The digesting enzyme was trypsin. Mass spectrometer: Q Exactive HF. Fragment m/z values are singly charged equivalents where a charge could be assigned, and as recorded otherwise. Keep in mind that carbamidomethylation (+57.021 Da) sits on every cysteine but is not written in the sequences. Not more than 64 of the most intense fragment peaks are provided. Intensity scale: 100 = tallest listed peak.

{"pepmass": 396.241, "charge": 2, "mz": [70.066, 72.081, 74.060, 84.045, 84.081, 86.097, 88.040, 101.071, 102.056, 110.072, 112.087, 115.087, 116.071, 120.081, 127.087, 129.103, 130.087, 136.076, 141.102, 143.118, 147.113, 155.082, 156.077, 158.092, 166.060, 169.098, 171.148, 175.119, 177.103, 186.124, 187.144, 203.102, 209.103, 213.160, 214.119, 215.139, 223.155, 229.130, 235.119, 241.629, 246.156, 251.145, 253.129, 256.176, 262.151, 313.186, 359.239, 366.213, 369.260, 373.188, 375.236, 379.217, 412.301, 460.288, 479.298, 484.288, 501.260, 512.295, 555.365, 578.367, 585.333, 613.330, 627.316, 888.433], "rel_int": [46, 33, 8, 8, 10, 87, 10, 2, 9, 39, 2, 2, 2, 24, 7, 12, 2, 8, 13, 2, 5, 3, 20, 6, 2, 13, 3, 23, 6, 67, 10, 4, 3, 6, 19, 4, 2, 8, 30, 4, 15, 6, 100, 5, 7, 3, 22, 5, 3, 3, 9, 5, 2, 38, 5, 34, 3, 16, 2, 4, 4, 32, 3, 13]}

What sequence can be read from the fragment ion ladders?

For the precursor at m/z 396.241 in charge state 2+, the neutral mass is 790.467 Da.

y ions read from the C-terminal end; the starting point is water plus a proton (19.018):
y1 156.077: +137.059 = H
y2 253.129: +97.052 = P
y3 366.213: +113.084 = L/I
y4 479.298: +113.085 = L/I
y5 578.367: +99.069 = V
Last y ion to MH+: 213.11 = perhaps G + R, or N + V (order unknown)

b ladder, starting at 1.007 for a proton, read from the N-terminus:
b2 214.119: +213.112 = perhaps G + R, or N + V (order unknown)
b3 313.186: +99.067 = V

Together the steps give {213.112}VLLPH, with each open stretch written as its mass. I and L are not distinguished.

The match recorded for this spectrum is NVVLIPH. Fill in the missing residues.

The gap of 213.112 is NV, calculated 213.111.
The whole peptide comes to 790.470 Da, against 790.467 measured.

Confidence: confident
Peaks accounted for:
  156.077 y1
  253.129 y2
  366.213 y3
  479.298 y4
  578.367 y5
  214.119 b2
  313.186 b3
  235.119 y2-18
  186.124 a2
  213.160 VL internal
  70.066 immonium P
  72.081 immonium V
  86.097 immonium L/I
  110.072 immonium H